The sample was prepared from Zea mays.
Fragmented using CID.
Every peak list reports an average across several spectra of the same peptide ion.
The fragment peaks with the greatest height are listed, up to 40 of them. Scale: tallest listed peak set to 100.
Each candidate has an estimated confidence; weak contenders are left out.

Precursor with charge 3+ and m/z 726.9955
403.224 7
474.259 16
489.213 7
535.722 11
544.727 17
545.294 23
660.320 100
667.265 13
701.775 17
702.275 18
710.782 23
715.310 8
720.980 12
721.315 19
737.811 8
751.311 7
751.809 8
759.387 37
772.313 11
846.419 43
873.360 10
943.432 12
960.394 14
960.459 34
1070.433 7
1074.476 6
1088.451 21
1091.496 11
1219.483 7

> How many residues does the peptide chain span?
Residue count: 19.

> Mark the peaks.
  403.224 y3
  474.259 y4
  535.722 b9-H2O++
  544.727 b9++
  545.294 y5
  660.320 y6
  667.265 b11++
  701.775 b12-H2O++
  702.275 b12-NH3++
  710.782 b12++
  720.980 precursor-H2O+++
  721.315 precursor-NH3+++
  751.311 b13-H2O++
  751.809 b13-NH3++
  759.387 y7
  772.313 b6
  846.419 y8
  873.360 b7
  943.432 y9-NH3
  960.394 b8
  960.459 y9
  1070.433 b9-H2O
  1074.476 y10-NH3
  1088.451 b9
  1091.496 y10
  1219.483 b10

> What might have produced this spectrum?
  YQVHDETSQMNSVDAAIDR, probability 0.99

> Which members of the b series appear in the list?
b6, b7, b8, b9, b10, b11 and b12.

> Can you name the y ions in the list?
y3, y4, y5, y6, y7, y8, y9 and y10.